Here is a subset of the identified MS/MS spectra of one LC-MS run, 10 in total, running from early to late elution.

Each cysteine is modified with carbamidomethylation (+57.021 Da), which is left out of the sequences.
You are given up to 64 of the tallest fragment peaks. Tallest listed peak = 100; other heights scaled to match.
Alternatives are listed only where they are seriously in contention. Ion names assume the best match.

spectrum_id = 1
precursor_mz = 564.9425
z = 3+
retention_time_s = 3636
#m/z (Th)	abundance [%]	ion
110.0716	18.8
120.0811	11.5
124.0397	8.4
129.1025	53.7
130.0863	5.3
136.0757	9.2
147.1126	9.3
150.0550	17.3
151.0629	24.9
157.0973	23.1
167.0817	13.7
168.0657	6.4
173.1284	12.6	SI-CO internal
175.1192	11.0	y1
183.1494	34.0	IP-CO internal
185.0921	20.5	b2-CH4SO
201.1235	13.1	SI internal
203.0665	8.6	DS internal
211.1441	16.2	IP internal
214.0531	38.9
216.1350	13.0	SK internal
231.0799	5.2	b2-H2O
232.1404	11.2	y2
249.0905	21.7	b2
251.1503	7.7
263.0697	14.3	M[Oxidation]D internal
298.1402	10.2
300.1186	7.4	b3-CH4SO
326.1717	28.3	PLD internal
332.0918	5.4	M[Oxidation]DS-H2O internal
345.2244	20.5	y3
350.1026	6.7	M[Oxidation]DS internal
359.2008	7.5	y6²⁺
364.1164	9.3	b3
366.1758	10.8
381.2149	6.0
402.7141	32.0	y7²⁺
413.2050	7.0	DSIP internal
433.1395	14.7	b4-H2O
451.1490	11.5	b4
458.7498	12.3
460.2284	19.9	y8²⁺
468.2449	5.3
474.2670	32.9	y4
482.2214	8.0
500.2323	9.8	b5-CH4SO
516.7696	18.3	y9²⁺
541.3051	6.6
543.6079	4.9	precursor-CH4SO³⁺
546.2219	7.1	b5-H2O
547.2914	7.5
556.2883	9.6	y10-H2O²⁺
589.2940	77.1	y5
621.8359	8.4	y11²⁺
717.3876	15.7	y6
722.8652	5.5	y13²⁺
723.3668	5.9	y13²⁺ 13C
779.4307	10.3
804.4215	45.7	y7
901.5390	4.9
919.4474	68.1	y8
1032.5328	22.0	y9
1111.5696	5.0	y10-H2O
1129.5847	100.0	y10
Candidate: TM[Oxidation]DSIPLDSKDEIGR - 99%

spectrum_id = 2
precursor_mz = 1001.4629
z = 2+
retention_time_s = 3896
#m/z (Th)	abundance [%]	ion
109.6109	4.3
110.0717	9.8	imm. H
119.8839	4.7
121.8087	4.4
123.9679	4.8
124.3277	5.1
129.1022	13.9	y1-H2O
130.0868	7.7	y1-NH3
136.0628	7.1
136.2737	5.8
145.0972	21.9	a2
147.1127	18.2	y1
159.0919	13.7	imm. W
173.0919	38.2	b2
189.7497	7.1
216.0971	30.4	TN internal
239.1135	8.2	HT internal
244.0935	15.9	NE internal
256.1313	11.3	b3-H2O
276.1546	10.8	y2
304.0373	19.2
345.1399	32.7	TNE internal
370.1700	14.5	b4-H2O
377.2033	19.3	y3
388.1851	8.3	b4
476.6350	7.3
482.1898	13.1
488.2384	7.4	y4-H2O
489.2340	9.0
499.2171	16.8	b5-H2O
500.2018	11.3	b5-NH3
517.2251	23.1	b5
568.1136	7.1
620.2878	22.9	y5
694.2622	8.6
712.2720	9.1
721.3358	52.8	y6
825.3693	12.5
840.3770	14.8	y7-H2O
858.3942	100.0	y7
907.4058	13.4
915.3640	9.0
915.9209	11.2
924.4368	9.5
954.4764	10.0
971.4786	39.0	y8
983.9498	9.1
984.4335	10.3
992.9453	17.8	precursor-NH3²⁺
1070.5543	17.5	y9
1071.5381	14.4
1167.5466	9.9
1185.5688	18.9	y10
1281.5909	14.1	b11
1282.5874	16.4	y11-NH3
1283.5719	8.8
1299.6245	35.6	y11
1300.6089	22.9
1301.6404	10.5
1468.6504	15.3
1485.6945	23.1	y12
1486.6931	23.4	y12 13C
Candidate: TATNEWNDVIHTNETEK - 99%
From protein: Na(+)/H(+) antiporter NhaA (nhaA, A0AAI8QFT5)

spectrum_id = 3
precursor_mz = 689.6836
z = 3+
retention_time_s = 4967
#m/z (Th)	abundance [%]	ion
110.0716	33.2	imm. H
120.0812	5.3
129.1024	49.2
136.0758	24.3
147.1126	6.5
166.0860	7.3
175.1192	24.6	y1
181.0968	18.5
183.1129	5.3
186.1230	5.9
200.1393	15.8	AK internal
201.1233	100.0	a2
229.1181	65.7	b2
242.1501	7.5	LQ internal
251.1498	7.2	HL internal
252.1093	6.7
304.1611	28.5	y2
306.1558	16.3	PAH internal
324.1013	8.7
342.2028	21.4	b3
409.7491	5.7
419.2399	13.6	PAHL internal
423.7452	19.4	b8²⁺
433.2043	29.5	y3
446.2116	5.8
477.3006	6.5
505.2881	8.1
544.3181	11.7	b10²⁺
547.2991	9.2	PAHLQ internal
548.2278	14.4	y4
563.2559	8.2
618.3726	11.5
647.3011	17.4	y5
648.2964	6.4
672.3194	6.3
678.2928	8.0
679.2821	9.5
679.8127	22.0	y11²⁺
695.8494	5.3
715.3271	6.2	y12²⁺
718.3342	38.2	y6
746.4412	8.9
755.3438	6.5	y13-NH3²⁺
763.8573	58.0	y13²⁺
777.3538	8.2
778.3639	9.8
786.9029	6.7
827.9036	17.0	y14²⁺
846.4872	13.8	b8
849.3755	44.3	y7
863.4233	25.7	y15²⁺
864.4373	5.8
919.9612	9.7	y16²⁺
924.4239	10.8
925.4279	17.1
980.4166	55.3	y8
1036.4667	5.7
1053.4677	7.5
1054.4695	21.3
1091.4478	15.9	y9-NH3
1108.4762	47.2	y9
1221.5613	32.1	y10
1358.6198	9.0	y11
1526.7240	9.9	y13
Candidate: DLIAKPAHLQMMAVDEER - 99%
From protein: Protein translocase subunit SecD (secD, A0AAI8QGP3)

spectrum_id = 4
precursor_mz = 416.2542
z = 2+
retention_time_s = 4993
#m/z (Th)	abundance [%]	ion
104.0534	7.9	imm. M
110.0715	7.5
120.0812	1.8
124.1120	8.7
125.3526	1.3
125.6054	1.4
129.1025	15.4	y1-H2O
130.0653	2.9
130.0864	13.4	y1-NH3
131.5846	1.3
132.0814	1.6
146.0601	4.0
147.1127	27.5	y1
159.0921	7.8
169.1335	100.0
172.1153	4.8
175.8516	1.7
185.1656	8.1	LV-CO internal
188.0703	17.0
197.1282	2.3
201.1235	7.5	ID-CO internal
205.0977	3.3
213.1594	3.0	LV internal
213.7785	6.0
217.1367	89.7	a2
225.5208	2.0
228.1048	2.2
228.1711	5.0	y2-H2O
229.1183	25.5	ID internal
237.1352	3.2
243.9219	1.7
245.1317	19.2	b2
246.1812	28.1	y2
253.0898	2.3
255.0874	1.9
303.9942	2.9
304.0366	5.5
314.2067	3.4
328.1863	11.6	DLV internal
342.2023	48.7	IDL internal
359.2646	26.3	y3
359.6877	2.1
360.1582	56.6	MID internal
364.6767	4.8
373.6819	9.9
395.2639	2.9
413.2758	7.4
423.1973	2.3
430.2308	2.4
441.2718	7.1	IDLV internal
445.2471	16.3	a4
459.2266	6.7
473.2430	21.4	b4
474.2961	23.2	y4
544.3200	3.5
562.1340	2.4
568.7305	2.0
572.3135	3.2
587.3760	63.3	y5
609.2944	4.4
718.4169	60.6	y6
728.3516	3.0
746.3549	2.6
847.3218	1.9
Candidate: IMIDLVK - 99%

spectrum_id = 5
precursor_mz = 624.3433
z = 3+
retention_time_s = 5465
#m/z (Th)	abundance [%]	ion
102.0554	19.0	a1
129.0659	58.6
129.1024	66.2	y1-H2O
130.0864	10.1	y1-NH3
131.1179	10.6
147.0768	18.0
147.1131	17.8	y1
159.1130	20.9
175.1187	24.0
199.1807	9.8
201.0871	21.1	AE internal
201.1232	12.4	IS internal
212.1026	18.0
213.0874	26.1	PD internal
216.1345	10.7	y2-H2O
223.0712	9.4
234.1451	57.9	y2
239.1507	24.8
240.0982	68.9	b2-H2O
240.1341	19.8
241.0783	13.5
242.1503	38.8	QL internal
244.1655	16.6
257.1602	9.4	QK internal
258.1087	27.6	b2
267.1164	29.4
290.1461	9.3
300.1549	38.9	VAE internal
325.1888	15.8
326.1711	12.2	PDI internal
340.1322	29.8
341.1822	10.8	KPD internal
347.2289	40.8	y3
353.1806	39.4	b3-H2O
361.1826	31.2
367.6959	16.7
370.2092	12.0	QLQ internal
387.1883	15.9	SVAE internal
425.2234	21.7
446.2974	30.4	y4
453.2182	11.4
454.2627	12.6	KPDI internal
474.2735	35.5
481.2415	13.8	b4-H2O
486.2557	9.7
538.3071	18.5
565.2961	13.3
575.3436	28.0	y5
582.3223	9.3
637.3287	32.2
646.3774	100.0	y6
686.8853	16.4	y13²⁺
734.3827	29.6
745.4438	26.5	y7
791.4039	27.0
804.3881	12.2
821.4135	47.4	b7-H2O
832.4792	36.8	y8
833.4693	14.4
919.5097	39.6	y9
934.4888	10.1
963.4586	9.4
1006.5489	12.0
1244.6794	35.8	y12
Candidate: EQLQKPDISSVAEVISK - 99%
From protein: Uncharacterized protein (HCBAA847_0965, A0AAI8QGZ6)

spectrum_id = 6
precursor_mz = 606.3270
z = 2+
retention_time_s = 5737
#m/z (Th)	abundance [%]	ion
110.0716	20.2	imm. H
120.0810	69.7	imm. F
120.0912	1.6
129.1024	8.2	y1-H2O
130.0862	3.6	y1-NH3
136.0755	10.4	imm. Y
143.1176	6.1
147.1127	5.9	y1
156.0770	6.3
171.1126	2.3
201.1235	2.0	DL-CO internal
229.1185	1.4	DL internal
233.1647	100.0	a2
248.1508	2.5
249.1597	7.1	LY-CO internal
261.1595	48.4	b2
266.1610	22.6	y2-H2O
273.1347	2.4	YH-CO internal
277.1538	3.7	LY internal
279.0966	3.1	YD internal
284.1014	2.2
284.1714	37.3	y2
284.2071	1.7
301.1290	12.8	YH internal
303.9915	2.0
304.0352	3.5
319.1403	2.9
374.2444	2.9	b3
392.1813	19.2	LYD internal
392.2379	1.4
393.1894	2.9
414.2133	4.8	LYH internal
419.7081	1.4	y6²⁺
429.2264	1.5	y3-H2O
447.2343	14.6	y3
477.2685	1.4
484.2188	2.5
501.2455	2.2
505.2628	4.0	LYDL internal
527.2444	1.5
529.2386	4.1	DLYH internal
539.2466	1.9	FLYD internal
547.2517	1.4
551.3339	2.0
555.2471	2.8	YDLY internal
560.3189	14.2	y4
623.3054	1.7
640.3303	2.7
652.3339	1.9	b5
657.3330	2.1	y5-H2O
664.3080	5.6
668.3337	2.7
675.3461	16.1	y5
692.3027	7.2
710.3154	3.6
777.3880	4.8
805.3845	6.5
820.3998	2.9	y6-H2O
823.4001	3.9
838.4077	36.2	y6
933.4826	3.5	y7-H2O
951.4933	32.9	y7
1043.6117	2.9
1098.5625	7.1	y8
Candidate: LFLYDLYHK - 99%

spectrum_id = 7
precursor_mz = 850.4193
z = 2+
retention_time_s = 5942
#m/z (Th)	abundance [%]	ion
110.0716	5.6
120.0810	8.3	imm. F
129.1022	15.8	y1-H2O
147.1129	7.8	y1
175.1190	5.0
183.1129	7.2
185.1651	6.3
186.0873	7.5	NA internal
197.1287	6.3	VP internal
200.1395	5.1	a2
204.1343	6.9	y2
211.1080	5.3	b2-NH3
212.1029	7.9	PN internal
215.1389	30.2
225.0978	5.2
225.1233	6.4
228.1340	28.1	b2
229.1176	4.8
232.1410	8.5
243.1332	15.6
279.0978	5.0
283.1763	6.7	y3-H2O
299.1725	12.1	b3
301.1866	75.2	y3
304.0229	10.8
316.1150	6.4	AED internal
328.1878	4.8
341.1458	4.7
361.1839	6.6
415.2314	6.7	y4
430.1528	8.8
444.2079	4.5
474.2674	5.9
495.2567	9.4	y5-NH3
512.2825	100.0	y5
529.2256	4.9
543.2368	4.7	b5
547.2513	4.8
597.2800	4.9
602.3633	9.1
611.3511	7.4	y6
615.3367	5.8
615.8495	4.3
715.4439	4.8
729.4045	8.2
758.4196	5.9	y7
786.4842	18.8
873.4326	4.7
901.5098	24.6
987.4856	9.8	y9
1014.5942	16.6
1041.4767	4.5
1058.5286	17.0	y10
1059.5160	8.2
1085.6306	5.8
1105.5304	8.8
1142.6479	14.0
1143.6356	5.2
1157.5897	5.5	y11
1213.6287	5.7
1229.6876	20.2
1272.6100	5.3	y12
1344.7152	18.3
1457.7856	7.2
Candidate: INAEDVANDFVPNPGK - 99%
Likely interfering peptide: EILDSGAIDALKIEGR, charge 2, m/z 850.46; its peaks: y1 175.12, y2 232.14, b2 243.13, y3 361.18, y4 474.27, y5 602.36, y6 715.44, y7 786.48, y8 901.51, y9 1014.59, y10 1085.63, y11 1142.65, y12 1229.69, y13 1344.72, y14 1457.79

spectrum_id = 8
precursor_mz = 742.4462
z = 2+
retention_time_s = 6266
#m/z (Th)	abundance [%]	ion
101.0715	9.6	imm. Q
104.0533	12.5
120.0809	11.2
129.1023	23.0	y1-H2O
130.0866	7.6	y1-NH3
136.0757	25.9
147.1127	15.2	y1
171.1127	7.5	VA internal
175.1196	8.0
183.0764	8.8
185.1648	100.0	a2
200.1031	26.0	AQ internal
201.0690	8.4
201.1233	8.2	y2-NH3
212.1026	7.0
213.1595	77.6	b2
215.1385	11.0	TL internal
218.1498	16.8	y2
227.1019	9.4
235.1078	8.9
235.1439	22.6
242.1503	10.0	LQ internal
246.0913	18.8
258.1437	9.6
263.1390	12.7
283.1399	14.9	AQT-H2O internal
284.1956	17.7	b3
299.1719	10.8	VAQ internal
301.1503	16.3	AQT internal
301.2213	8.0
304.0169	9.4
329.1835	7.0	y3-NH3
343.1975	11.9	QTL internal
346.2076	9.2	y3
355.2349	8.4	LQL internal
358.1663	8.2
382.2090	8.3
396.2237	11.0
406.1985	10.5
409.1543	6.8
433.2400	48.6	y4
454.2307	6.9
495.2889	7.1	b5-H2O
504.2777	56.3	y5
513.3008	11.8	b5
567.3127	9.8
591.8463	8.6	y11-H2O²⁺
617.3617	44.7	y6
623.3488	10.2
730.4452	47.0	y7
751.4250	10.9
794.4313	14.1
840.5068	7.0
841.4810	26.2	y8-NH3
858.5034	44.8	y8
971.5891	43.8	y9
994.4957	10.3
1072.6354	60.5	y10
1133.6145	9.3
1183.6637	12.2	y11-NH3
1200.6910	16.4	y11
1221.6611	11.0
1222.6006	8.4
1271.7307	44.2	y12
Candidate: IVAQTLQLLASQAK - 99%
From protein: Methionine aminopeptidase (map, A0AAI8MLM0)

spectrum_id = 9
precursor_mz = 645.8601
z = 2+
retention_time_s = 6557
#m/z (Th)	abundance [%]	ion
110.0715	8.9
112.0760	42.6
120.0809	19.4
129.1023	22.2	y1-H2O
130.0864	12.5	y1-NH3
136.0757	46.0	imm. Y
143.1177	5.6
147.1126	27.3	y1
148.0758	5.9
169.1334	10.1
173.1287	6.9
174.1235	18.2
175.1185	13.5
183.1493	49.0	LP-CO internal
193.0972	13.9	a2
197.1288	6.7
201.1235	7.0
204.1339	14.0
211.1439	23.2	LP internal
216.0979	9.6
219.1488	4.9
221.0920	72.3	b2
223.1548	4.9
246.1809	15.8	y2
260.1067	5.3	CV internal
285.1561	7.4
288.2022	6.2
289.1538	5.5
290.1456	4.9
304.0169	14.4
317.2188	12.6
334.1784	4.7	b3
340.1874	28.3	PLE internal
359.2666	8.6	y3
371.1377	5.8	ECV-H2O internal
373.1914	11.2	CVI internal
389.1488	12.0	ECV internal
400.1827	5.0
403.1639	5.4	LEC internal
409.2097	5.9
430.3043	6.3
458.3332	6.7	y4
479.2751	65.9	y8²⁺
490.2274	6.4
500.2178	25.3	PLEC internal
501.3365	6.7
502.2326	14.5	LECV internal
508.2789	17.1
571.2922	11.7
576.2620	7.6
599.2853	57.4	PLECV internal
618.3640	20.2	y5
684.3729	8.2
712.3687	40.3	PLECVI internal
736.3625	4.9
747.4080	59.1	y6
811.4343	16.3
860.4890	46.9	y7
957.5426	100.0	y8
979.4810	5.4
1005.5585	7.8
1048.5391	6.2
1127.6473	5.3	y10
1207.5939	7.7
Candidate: YGLPLECVIVK - 99%
From protein: Leucine--tRNA ligase (leuS, A0AAI8MN13)

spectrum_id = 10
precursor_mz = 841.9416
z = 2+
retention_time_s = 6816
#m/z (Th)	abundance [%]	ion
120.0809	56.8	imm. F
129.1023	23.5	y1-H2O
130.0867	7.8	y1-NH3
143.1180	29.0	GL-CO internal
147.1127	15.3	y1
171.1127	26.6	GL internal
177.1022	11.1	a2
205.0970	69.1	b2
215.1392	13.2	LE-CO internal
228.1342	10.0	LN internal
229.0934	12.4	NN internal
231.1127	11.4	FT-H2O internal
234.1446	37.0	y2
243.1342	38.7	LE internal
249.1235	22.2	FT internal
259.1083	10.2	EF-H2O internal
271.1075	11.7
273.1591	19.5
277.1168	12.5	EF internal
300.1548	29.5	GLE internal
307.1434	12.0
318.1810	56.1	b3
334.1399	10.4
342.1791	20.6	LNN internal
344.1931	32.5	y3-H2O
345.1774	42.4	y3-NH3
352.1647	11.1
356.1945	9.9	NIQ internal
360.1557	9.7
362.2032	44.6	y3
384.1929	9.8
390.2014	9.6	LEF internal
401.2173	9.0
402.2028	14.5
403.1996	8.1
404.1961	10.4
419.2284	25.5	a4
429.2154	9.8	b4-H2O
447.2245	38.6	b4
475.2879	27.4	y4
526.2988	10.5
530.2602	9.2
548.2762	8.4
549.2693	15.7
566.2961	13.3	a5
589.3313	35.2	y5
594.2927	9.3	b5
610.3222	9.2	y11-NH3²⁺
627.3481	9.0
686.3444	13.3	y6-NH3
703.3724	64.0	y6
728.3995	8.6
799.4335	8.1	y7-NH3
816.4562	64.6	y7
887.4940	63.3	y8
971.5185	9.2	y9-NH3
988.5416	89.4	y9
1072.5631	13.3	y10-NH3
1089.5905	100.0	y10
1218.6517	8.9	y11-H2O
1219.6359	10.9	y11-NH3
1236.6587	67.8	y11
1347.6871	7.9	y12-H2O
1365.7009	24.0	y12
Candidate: FGLEFTTALNNIQSK - 99%

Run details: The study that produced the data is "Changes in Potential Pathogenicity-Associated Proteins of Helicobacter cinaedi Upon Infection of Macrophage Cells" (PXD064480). Sample origin: Helicobacter cinaedi CCUG 18818 = ATCC BAA-847. Proteome of Helicobacter cinaedi strain BAA-847 was profiled under standard culture conditions and after 24 h infection of M1-type macrophages derived from donor blood, to find proteins linked to pathogenicity and foam cell formation. Bacterial cells lysed in SDS/urea, reduced with DTT, alkylated with iodoacetamide, trypsin digested, StageTip desalted; nanoLC on 50 cm C18 column, Q Exactive HF-X DDA top-15 HCD; Mascot and X! Tandem search. Conditions of this sample: strain: ATCC BAA-847. The proteins underwent trypsin digestion.